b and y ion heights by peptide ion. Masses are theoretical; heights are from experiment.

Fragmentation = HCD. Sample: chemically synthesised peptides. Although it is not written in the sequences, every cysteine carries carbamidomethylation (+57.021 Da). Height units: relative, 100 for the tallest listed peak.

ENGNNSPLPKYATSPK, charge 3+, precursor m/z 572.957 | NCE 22
147.113|4 y1, 244.093|13 b2, 244.166|45 y2, 397.724|5 y7++, 432.245|3 y4,
446.250|57 y8++, 503.282|4 y5, 551.319|51 y10++, 594.835|100 y11++, 651.856|62 y12++,
666.346|6 y6, 708.878|19 y13++, 737.388|90 y14++, 794.410|4 y15++

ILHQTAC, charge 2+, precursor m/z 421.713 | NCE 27
179.048|100 y1, 227.175|1 b2, 246.650|1 b4++, 250.086|12 y2, 297.174|3 b5++,
332.692|1 b6++, 351.133|1 y3, 364.234|12 b3, 479.192|1 y4, 492.293|7 b4,
593.341|13 b5, 616.251|5 y5, 664.378|19 b6, 729.335|5 y6

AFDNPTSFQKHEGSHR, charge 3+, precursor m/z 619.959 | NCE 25
175.119|3 y1, 219.113|17 b2, 334.140|10 b3, 361.670|3 y6++, 448.183|11 b4,
585.274|4 y5, 606.797|3 y10++, 657.321|14 y11++, 705.847|100 y12++, 722.333|8 y6,
762.869|32 y13++, 820.382|91 y14++, 842.379|3 b15++

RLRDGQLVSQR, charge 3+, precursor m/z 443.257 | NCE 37
175.119|63 y1, 195.608|1 y3++, 213.650|10 b3++, 245.143|2 y4++, 270.192|7 b2,
271.164|53 b4++, 299.675|9 b5++, 303.178|9 y2, 363.704|31 b6++, 390.210|100 y3,
420.246|34 b7++, 426.294|2 b3, 469.780|24 b8++, 489.278|87 y4, 513.296|22 b9++,
529.789|4 y9++, 541.320|3 b4, 577.325|11 b10++, 586.331|28 y10++, 598.342|24 b5,
602.362|36 y5, 726.401|2 b6, 730.421|4 y6, 787.442|25 y7, 839.485|2 b7,
902.469|5 y8, 938.553|1 b8

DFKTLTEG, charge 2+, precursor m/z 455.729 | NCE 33
205.082|38 y2, 263.103|39 b2, 303.168|3 b5++, 306.130|37 y3, 353.692|8 b6++,
391.198|34 b3, 419.214|6 y4, 492.245|79 b4, 520.261|5 y5, 605.329|56 b5,
648.356|100 y6, 706.377|50 b6, 795.425|2 y7, 835.420|3 b7